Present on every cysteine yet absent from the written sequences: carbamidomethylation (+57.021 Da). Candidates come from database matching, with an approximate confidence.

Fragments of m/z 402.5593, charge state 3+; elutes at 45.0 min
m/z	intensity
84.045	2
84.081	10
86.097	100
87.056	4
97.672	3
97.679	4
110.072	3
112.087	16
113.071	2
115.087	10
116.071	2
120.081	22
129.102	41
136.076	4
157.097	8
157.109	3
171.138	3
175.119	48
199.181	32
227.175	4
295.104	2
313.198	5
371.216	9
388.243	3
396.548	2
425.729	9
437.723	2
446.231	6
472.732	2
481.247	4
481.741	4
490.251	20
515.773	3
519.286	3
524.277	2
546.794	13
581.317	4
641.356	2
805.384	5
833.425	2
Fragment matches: y1 at 175.12 | y6++ at 425.73 | y7++ at 490.25 | y8++ at 546.79 | b2 at 227.18 | y1-H2O at 157.11 | y6-NH3 at 833.43 | y7-H2O++ at 481.25 | y7-NH3++ at 481.74 | a2 at 199.18 | E-H2O immonium at 84.05 | K-NH3 immonium at 84.08 | L/I immonium at 86.10 | R-NH3 immonium at 112.09 | F immonium at 120.08
Plausible peptides:
1. LIEFREKDR	very strong
Elemental formula: C53H88N16O16 | Precursor error: -0.3 ppm | Order not fixed by the main ion series: F4-D8

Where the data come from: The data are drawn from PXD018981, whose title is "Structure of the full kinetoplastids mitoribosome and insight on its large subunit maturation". Species in the dataset: Leishmania tarentolae and Trypanosoma cruzi cruzi. Proteolysis was carried out with trypsin. Which instrument and fragmentation? Q Exactive and HCD.